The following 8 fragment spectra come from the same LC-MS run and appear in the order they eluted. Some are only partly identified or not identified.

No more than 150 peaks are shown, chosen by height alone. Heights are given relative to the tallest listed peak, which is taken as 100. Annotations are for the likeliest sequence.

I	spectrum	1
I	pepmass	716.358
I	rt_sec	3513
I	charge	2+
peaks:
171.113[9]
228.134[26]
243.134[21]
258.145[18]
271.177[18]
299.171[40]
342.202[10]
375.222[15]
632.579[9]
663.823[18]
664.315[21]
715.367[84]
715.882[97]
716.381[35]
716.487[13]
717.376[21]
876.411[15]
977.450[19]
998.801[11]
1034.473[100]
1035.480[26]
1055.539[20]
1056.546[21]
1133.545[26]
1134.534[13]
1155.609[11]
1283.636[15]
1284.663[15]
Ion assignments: 876.411 -> y7, 977.450 -> y8 +T, 1034.473 -> y9 +G, 1133.545 -> y10 +V, 228.134 -> b3 +VGA, 299.171 -> b4 +A, 271.177 -> a4, 171.113 -> int. AV, 258.145 -> int. VGT, 1035.480 -> y9+i
Putative peptide: VGAAVGTGEETLD[Carbamidomethyl]R
Est. probability: 0.15
Also possible: VGAAVGTGEE[Carbamidomethyl]TLDR [0.10]; VGAAVGTGE[Carbamidomethyl]ETLDR [0.10]; something else [0.65]
The fragments leave the site open.

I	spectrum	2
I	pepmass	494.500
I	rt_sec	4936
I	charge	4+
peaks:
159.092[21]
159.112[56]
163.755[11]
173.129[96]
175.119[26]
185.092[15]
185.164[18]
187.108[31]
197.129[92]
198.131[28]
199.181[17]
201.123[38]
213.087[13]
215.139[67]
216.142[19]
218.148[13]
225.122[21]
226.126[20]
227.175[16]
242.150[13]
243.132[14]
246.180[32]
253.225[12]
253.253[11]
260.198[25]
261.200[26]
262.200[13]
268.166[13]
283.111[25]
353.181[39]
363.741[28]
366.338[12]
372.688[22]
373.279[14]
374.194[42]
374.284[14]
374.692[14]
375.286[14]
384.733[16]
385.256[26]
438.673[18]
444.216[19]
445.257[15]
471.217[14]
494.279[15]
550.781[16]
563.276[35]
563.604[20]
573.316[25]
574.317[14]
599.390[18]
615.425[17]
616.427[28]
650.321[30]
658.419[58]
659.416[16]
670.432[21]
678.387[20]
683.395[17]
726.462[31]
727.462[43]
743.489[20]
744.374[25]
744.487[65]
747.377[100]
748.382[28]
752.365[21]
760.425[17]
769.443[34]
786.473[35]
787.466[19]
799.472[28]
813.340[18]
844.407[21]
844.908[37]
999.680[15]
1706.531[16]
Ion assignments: 175.119 -> y1 +R, 650.321 -> y6, 747.377 -> y7 +P, 374.194 -> y7^2, 752.365 -> y13^2, 844.407 -> y15^2 +PS, 563.276 -> y15^3, 187.108 -> b2 +VS, 268.166 -> b3-H2O, 159.112 -> a2, 748.382 -> y7+i, 844.908 -> y15^2+i
Putative peptide: VSVPSHC[Carbamidomethyl]SLMKPAADAFR isolated at M+2
Est. probability: 0.85
Also possible: something else [0.15]
Chemical formula: C85H137N25O25S2
Protein: Malonyl CoA-acyl carrier protein transacylase (fabD, A0A7C5L8T4)
Species: Aquifex aeolicus

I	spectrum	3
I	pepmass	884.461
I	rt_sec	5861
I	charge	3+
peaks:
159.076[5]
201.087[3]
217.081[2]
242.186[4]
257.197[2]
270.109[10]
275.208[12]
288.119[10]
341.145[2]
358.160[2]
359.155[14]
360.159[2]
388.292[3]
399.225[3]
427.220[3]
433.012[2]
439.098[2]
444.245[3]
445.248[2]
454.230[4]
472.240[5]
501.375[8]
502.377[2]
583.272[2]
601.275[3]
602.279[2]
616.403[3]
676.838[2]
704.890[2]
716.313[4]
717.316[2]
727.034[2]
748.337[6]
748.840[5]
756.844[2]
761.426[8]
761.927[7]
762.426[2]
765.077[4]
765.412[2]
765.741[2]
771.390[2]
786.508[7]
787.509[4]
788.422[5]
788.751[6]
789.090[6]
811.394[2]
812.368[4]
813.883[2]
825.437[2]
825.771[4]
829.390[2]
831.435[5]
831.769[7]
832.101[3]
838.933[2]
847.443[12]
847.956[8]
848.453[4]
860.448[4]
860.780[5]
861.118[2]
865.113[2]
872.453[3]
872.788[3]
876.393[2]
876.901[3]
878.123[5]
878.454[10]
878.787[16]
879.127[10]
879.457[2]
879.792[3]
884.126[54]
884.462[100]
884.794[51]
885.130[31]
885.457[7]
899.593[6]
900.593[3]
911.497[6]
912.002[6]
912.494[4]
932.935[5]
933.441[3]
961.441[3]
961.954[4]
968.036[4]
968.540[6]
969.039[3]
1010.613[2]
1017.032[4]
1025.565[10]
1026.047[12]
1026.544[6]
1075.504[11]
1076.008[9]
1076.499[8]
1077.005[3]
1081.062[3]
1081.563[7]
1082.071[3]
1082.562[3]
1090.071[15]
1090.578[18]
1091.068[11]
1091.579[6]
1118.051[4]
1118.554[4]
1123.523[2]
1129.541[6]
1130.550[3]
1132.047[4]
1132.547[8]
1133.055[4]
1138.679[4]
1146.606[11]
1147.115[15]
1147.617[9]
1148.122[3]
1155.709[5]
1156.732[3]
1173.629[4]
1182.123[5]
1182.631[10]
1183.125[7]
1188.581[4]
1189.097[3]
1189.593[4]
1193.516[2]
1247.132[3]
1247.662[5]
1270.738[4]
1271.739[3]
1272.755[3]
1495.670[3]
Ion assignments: 275.208 -> y2 +KK, 388.292 -> y3 +I, 501.375 -> y4 +I, 616.403 -> y5 +D, 786.508 -> y7 +GI, 899.593 -> y8 +L, 1155.709 -> y10 +QQ, 1270.738 -> y11 +D, 761.426 -> y13^2 +NH, 847.443 -> y15^2 +GD, 911.497 -> y16^2 +K, 968.036 -> y17^2 +L, 1090.071 -> y19^2 +ED, 1146.606 -> y20^2 +L, 1182.123 -> y21^2 +A, 788.422 -> y21^3, 831.435 -> y22^3 +E, 860.448 -> y23^3 +S, 159.076 -> b2 +AS, 288.119 -> b3 +E, 359.155 -> b4 +A, 472.240 -> b5 +L, 601.275 -> b6 +E, 716.313 -> b7 +D, 829.390 -> b8 +L, 1129.541 -> b11 +KGD, 1495.670 -> b14 +NHD, 748.337 -> b14^2, 812.368 -> b15^2 +Q, 876.393 -> b16^2 +Q, 932.935 -> b17^2 +L, 961.441 -> b18^2 +G, 1075.504 -> b20^2 +ID, 1132.047 -> b21^2 +I, 1188.581 -> b22^2 +I, 257.197 -> y2-H2O, 1010.613 -> y9-NH3, 1138.679 -> y10-NH3, 838.933 -> y15-NH3^2, 1017.032 -> y18-NH3^2, 1081.062 -> y19-H2O^2, 1081.563 -> y19-NH3^2, 1173.629 -> y21-NH3^2, 270.109 -> b3-H2O, 341.145 -> b4-H2O, 454.230 -> b5-H2O, 583.272 -> b6-H2O, 1123.523 -> b21-NH3^2, 444.245 -> a5, 878.123 -> prec-H2O^3, 878.454 -> prec-NH3^3, 884.126 -> prec^3, 201.087 -> int. EA, 217.081 -> int. SE, 242.186 -> int. LK, 358.160 -> int. LED, 399.225 -> int. LGID, 360.159 -> b4+i, 445.248 -> a5+i, 502.377 -> y4+i, 602.279 -> b6+i, 717.316 -> b7+i, 748.840 -> b14^2+i, 761.927 -> y13^2+i, 762.426 -> y13^2+2i, 787.509 -> y7+i, 788.751 -> y21^3+i, 789.090 -> y21^3+2i, 831.769 -> y22^3+i, 832.101 -> y22^3+2i, 860.780 -> y23^3+i, 861.118 -> y23^3+2i, 876.901 -> b16^2+i, 878.787 -> prec-NH3^3+i, 879.127 -> prec-NH3^3+2i, 879.457 -> prec-NH3^3+3i, 884.462 -> prec^3+i, 884.794 -> prec^3+2i, 885.130 -> prec^3+3i, 900.593 -> y8+i, 912.002 -> y16^2+i, 933.441 -> b17^2+i, 968.540 -> y17^2+i, 969.039 -> y17^2+2i, 1076.008 -> b20^2+i, 1082.071 -> y19-NH3^2+i, 1090.578 -> y19^2+i, 1130.550 -> b11+i, 1132.547 -> b21^2+i, 1133.055 -> b21^2+2i, 1147.115 -> y20^2+i, 1147.617 -> y20^2+2i, 1148.122 -> y20^2+3i, 1182.631 -> y21^2+i, 1183.125 -> y21^2+2i, 1271.739 -> y11+i
Putative peptide: ASEALEDLKGDNHDQQLGIDIIKK isolated at M+1
Est. probability: 0.99
Chemical formula: C113H188N32O41
Protein: Chaperonin GroEL (groEL, O67943)
Species: Aquifex aeolicus

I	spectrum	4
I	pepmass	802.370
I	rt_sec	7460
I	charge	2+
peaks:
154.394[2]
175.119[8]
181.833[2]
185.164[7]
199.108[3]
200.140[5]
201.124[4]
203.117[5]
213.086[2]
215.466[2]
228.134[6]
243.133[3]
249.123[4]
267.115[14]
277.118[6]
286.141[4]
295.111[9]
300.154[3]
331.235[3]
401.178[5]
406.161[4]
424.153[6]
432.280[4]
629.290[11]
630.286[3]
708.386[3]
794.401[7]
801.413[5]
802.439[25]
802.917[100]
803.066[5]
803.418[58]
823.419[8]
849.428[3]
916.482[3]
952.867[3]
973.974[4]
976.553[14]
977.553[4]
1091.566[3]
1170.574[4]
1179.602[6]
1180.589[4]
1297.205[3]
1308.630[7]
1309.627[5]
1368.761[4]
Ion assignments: 331.235 -> y3 +ALK, 432.280 -> y4 +T, 708.386 -> y6 +FE, 823.419 -> y7 +D, 1308.630 -> y11, 295.111 -> b2 +M[Oxidation]F, 424.153 -> b3 +E, 267.115 -> a2, 406.161 -> int. FEE, 1309.627 -> y11+i
Putative peptide: M[Oxidation]FEENLDFETALK isolated at M+1
Est. probability: 0.99
Chemical formula: C71H107N15O25S
Protein: Homoserine dehydrogenase (thrA, O67677)
Species: Aquifex aeolicus

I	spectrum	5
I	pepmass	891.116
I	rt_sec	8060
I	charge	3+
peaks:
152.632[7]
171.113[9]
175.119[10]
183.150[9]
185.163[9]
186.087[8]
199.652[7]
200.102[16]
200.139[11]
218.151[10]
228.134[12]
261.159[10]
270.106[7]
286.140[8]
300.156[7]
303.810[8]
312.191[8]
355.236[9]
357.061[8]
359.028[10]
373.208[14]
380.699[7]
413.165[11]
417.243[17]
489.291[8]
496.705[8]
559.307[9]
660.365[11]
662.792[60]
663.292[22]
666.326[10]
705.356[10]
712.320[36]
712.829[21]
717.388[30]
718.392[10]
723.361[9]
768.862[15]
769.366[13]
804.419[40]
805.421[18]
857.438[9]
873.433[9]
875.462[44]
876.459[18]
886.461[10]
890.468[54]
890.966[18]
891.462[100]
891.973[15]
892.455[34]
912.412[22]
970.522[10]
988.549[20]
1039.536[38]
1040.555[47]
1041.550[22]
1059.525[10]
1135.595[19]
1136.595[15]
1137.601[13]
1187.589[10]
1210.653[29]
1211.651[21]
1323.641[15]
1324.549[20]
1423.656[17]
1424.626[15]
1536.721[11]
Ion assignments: 218.151 -> y2 +AK, 417.243 -> y4 +AQ, 660.365 -> y7 +TAA, 717.388 -> y8 +G, 804.419 -> y9 +S, 875.462 -> y10 +A, 988.549 -> y11 +I, 1135.595 -> y12 +F, 171.113 -> b2 +GL, 912.412 -> b8, 662.792 -> b12^2, 1423.656 -> b13 +V, 712.320 -> b13^2, 1536.721 -> b14 +L, 768.862 -> b14^2, 200.139 -> y2-H2O, 857.438 -> y10-H2O, 970.522 -> y11-H2O, 559.307 -> y12-H2O^2, 1059.525 -> y21-H2O^2, 200.102 -> int. AQ, 261.159 -> int. LF, 270.106 -> int. D[Carbamidomethyl]P, 286.140 -> int. GEV, 413.165 -> int. PEGE, 663.292 -> b12^2+i, 718.392 -> y8+i, 769.366 -> b14^2+i, 805.421 -> y9+i, 876.459 -> y10+i, 1136.595 -> y12+i, 1137.601 -> y12+2i
Putative peptide: GLVEHFGD[Carbamidomethyl]PEGEVLFIASGTAAAQAK
Est. probability: 0.15
Also possible: GLVEH[Carbamidomethyl]FGDPEGEVLFIASGTAAAQAK [0.10]; GLVE[Carbamidomethyl]HFGDPEGEVLFIASGTAAAQAK [0.05]; something else [0.70]
The fragments leave the site open.

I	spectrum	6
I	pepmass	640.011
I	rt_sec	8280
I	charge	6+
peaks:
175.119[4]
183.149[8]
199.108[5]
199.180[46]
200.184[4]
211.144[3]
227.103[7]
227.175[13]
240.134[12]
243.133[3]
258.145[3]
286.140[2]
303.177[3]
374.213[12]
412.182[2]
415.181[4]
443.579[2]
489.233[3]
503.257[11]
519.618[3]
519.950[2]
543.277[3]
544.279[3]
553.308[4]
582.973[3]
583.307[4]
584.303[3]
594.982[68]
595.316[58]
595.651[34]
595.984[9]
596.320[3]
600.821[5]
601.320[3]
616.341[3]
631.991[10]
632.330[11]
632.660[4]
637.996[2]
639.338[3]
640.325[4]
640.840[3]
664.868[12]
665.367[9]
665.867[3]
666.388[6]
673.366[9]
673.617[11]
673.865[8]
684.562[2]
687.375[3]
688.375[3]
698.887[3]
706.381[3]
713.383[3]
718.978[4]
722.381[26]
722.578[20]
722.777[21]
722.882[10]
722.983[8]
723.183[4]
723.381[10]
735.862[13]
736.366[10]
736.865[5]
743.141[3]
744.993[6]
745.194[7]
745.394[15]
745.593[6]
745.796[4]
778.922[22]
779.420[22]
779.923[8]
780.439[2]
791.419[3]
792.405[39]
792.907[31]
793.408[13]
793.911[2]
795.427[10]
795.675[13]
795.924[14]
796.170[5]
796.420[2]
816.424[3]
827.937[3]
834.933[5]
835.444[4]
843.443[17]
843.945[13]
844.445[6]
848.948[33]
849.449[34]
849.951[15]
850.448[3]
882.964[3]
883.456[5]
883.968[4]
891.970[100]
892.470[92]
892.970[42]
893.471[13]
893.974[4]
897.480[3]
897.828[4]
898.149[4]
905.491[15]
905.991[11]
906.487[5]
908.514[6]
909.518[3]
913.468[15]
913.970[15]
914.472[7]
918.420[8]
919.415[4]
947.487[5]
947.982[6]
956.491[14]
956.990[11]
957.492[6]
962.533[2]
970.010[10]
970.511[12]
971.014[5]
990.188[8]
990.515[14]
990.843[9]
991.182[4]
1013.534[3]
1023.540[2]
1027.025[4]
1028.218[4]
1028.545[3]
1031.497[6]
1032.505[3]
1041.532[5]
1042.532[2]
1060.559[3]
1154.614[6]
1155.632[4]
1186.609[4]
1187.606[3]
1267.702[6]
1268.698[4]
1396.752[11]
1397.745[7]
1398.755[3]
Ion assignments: 175.119 -> y1 +R, 303.177 -> y3 +GA, 374.213 -> y4 +A, 503.257 -> y5 +E, 616.341 -> y6 +I, 687.375 -> y7 +A, 816.424 -> y8 +E, 600.821 -> y11^2 +IRD, 664.868 -> y12^2 +K, 443.579 -> y12^3, 722.381 -> y13^2 +D, 778.922 -> y14^2 +L, 519.618 -> y14^3, 843.443 -> y15^2 +E, 891.970 -> y16^2 +P, 594.982 -> y16^3, 956.491 -> y17^2 +E, 637.996 -> y17^3, 713.383 -> y19^3 +LL, 897.480 -> y24^3, 990.188 -> y26^3 +YD, 227.175 -> b2 +IL, 848.948 -> b15^2, 905.491 -> b16^2 +L, 834.933 -> y15-NH3^2, 882.964 -> y16-H2O^2, 883.456 -> y16-NH3^2, 947.487 -> y17-H2O^2, 1396.752 -> b12-NH3, 199.180 -> a2, 183.149 -> int. PI-CO, 199.108 -> int. EP-CO, 211.144 -> int. PI, 227.103 -> int. EP, 240.134 -> int. EK-H2O, 243.133 -> int. LE, 258.145 -> int. EK, 286.140 -> int. LGD, 415.181 -> int. LGDE, 489.233 -> int. PIYD, 583.307 -> int. PELDK, 639.338 -> int. PADLLE, 200.184 -> a2+i, 519.950 -> y14^3+i, 595.316 -> y16^3+i, 595.651 -> y16^3+2i, 595.984 -> y16^3+3i, 601.320 -> y11^2+i, 665.367 -> y12^2+i, 665.867 -> y12^2+2i, 688.375 -> y7+i, 722.882 -> y13^2+i, 723.381 -> y13^2+2i, 779.420 -> y14^2+i, 779.923 -> y14^2+2i, 843.945 -> y15^2+i, 844.445 -> y15^2+2i, 849.449 -> b15^2+i, 849.951 -> b15^2+2i, 850.448 -> b15^2+3i, 892.470 -> y16^2+i, 892.970 -> y16^2+2i, 893.471 -> y16^2+3i, 905.991 -> b16^2+i, 906.487 -> b16^2+2i, 947.982 -> y17-H2O^2+i, 956.990 -> y17^2+i, 957.492 -> y17^2+2i, 990.515 -> y26^3+i, 990.843 -> y26^3+2i, 991.182 -> y26^3+3i, 1397.745 -> b12-NH3+i, 1398.755 -> b12-NH3+2i
Putative peptide: ILGDEKPIYDIRPADLLEPELDKIRDEAIEAGAR isolated at M+1
Est. probability: 0.99
Chemical formula: C169H277N45O56
Protein: Oxaloacetate decarboxylase alpha chain (oadA, O67544)
Species: Aquifex aeolicus

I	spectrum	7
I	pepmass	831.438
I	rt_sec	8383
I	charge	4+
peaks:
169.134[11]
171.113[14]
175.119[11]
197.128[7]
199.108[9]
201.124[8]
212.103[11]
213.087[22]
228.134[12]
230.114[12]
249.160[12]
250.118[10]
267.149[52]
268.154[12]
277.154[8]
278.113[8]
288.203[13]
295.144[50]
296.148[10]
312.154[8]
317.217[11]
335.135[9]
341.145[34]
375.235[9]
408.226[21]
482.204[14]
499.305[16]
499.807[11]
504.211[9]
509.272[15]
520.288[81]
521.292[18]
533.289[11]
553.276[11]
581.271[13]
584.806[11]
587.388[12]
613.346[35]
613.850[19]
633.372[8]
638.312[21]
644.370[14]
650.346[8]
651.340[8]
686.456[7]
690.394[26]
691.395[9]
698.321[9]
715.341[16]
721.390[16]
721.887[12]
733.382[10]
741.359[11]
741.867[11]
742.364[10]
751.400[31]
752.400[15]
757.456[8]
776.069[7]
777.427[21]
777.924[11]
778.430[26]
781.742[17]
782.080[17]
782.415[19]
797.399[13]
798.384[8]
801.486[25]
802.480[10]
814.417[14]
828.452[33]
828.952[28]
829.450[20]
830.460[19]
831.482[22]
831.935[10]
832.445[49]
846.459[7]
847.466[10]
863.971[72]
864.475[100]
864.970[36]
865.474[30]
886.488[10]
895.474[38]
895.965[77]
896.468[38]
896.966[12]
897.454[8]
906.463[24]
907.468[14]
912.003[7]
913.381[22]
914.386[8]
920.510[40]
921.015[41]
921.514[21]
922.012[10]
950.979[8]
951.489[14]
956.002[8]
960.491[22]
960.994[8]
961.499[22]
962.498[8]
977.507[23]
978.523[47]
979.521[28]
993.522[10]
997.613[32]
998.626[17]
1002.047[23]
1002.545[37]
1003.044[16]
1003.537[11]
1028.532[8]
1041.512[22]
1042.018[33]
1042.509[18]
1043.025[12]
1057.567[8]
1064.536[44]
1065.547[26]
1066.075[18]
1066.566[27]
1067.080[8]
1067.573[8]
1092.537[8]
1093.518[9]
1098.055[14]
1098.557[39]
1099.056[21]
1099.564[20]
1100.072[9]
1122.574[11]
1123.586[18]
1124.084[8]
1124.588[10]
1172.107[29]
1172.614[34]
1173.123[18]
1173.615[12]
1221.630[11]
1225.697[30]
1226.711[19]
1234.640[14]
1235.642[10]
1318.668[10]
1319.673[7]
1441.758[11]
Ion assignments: 175.119 -> y1 +R, 288.203 -> y2 +I, 644.370 -> y5 +NIE, 757.456 -> y6 +L, 886.488 -> y7 +E, 1225.697 -> y10 +PNK, 613.346 -> y10^2, 1441.758 -> y12 +TD, 721.390 -> y12^2, 828.452 -> y14^2 +TI, 863.971 -> y15^2 +A, 920.510 -> y16^2 +I, 1002.047 -> y17^2 +Y, 1066.075 -> y18^2 +Q, 1123.586 -> y19^2 +D, 1172.107 -> y20^2 +P, 781.742 -> y20^3, 199.108 -> b2 +TP, 509.272 -> b5 +PNV, 638.312 -> b6 +E, 751.400 -> b7 +I, 864.475 -> b8 +L, 978.523 -> b9 +N, 1318.668 -> b12 +PDQ, 912.003 -> y16-NH3^2, 993.522 -> y17-NH3^2, 733.382 -> b7-H2O, 846.459 -> b8-H2O, 847.466 -> b8-NH3, 961.499 -> b9-NH3, 1057.567 -> b10-H2O, 171.113 -> a2, 341.145 -> int. PDQ, 408.226 -> int. PPNV, 504.211 -> int. PDQY, 650.346 -> int. PPNVEI, 613.850 -> y10^2+i, 721.887 -> y12^2+i, 752.400 -> b7+i, 782.080 -> y20^3+i, 782.415 -> y20^3+2i, 828.952 -> y14^2+i, 829.450 -> y14^2+2i, 865.474 -> b8+i, 921.015 -> y16^2+i, 921.514 -> y16^2+2i, 922.012 -> y16^2+3i, 962.498 -> b9-NH3+i, 979.521 -> b9+i, 1002.545 -> y17^2+i, 1003.044 -> y17^2+2i, 1003.537 -> y17^2+3i, 1124.084 -> y19^2+i, 1124.588 -> y19^2+2i, 1172.614 -> y20^2+i, 1173.123 -> y20^2+2i, 1173.615 -> y20^2+3i, 1226.711 -> y10+i, 1319.673 -> b12+i
Putative peptide: TPPNVEILNPDQYIATITDPNKELNIEIR isolated at M+2
Est. probability: 0.98
Chemical formula: C147H238N38O49
Protein: DNA-directed RNA polymerase subunit alpha (rpoA, O66483)
Species: Aquifex aeolicus

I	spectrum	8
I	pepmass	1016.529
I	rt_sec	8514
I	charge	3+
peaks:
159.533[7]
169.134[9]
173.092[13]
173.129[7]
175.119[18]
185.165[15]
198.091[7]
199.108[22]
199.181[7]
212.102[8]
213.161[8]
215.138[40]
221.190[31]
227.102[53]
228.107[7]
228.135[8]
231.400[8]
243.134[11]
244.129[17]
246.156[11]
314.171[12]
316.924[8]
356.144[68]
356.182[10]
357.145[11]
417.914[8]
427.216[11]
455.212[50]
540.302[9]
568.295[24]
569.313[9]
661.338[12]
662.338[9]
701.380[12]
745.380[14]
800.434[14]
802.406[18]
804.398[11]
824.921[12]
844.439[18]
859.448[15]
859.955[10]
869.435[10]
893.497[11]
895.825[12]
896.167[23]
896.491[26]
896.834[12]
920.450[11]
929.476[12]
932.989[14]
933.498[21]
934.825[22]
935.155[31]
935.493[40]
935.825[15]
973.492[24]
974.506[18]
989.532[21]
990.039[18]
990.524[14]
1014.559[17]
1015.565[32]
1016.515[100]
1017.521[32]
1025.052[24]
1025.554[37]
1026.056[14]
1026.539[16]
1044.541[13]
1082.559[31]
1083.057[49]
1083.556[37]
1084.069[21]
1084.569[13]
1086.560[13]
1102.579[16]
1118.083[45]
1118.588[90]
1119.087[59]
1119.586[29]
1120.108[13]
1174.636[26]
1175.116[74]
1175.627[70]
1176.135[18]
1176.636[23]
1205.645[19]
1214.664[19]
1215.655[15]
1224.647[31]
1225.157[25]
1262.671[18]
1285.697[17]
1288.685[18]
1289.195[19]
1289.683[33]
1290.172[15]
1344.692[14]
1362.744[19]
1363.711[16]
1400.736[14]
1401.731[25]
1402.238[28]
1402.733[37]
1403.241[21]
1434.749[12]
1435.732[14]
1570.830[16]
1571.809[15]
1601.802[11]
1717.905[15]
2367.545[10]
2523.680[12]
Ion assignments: 175.119 -> y1 +R, 745.380 -> y6, 844.439 -> y7 +V, 973.492 -> y8 +E, 1214.664 -> y10 +IK, 1285.697 -> y11 +A, 1400.736 -> y12 +D, 1570.830 -> y14 +GL, 1717.905 -> y15 +F, 859.448 -> y15^2, 932.989 -> y16^2 +F, 989.532 -> y17^2 +L, 1025.052 -> y18^2 +A, 1082.559 -> y19^2 +D, 1118.083 -> y20^2 +A, 1174.636 -> y21^2 +L, 1288.685 -> y23^2 +EV, 1401.731 -> y25^2 +PE, 934.825 -> y25^3, 243.134 -> b2 +EI, 1435.732 -> b26^2, 1344.692 -> y24-NH3^2, 1262.671 -> b23-H2O^2, 215.138 -> a2, 314.171 -> int. IEA, 356.144 -> int. PEE, 455.212 -> int. PEEV, 568.295 -> int. PEEVL, 357.145 -> int. PEE+i, 859.955 -> y15^2+i, 933.498 -> y16^2+i, 935.155 -> y25^3+i, 935.493 -> y25^3+2i, 935.825 -> y25^3+3i, 990.039 -> y17^2+i, 1025.554 -> y18^2+i, 1026.056 -> y18^2+2i, 1083.057 -> y19^2+i, 1083.556 -> y19^2+2i, 1118.588 -> y20^2+i, 1119.087 -> y20^2+2i, 1119.586 -> y20^2+3i, 1289.195 -> y23^2+i, 1402.238 -> y25^2+i, 1402.733 -> y25^2+2i, 1403.241 -> y25^2+3i
Putative peptide: EIPEEVLADALFFGLDAIKEVIEAQER isolated at M+3
Est. probability: 0.90
Chemical formula: C138H218N32O45
Protein: Polyribonucleotide nucleotidyltransferase (pnp, O66593)
Species: Aquifex aeolicus

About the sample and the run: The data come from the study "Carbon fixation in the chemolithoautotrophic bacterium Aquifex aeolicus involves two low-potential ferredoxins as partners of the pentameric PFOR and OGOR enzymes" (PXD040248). Sample species: Aquifex aeolicus. Sample details: strain: VF5; material: cells; medium: SME mineral medium with H2/CO2 and thiosulfate; time: late exponential phase; extract: soluble fraction. The proteins were cleaved with trypsin. Mass spectrometer: Q Exactive. Fragmentation method: HCD.